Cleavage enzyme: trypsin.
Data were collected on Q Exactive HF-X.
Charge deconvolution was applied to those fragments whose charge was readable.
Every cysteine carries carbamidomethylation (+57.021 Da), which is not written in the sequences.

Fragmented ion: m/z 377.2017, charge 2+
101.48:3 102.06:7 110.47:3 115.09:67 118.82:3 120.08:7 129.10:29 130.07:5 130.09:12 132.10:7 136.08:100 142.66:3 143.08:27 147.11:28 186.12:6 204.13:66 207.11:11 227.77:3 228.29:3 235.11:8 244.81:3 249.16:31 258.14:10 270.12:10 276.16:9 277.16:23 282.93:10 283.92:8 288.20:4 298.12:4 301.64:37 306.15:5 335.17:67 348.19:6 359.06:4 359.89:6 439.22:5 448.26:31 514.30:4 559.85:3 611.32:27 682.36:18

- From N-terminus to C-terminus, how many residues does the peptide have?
  Peptide length = 7 residues.

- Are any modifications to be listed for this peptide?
  None.

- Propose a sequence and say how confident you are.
  AAYLMGK 0.99

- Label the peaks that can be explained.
  y1 = 147.11 | y2 = 204.13 | y3 = 335.17 | y4 = 448.26 | y5 = 611.32 | y6 = 682.36 | b2 = 143.08 | b3 = 306.15 | y1-H2O = 129.10 | y1-NH3 = 130.09 | y2-H2O = 186.12 | a2 = 115.09 | AY-CO internal = 207.11 | AY internal = 235.11 | YL-CO internal = 249.16 | YL internal = 277.16 | AYL internal = 348.19 | immonium Y = 136.08

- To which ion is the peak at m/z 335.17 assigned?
  At m/z 335.17: y3, corresponding to the last 3 residues (MGK), charge 1+.

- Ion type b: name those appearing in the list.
  b2 and b3.

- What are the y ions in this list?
  y1, y2, y3, y4, y5 and y6.

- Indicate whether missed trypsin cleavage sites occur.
  No site was missed.